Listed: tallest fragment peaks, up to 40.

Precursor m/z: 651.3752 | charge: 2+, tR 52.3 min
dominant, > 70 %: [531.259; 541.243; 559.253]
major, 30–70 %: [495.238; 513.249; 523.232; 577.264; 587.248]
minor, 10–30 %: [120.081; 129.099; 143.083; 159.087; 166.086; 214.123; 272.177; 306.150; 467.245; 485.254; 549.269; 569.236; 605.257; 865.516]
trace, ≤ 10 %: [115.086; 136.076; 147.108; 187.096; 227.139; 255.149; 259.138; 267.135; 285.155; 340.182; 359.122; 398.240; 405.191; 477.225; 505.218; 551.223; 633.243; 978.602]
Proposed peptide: AAAALKPELLGTF
Confidence: fairly high
Alternative assignments: none
Modifications: none
Calculated mass: 1300.7391 Da
Mass error: -2.5 ppm
Share of listed intensity explained: 14%
Observed mass: 1300.736 Da
Termini: one end was not made by the enzyme
Residues whose order the peaks leave open: K6-L9
What each peak is: 166.086 (y1) | 267.135 (y2) | 143.083 (b2) | 285.155 (b4) | 398.240 (b5) | 865.516 (b9) | 978.602 (b10) | 306.150 (y3-H2O) | 115.086 (a2) | 120.081 (immonium F)

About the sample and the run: enzyme=trypsin.